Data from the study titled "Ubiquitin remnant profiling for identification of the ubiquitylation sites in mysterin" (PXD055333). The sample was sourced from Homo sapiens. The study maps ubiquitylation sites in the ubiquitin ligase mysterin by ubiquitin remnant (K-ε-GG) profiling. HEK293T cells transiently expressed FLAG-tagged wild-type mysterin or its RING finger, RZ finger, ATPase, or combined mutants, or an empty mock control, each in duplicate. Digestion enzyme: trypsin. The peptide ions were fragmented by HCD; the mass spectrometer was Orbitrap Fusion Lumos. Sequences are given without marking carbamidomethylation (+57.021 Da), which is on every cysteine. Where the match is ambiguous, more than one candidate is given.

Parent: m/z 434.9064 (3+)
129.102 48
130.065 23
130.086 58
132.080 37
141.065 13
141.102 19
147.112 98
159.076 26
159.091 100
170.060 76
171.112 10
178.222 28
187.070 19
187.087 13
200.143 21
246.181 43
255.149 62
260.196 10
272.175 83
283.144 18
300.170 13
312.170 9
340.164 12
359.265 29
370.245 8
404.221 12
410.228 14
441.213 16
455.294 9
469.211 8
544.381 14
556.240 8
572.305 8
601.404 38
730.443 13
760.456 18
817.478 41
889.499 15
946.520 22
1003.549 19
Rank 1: WLGESEK[GG]LVK
Estimated probability: 99%
Close rivals: none close
Modifications: a diglycine remnant of ubiquitin on K7
Molecular formula: C59H95N15O18
Explained intensity: 59%
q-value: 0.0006
Order taken from the database: W1-L2
Fragment ions: 147.112 (y1) | 246.181 (y2) | 359.265 (y3) | 601.404 (y4) | 730.443 (y5) | 817.478 (y6) | 946.520 (y7) | 1003.549 (y8) | 300.170 (b2) | 129.102 (y1-H2O) | 130.086 (y1-NH3) | 272.175 (a2) | 159.076 (int GE-CO) | 171.112 (int LG) | 187.070 (int GE) | 572.305 (int SEK[GG]L) | 159.091 (W immonium)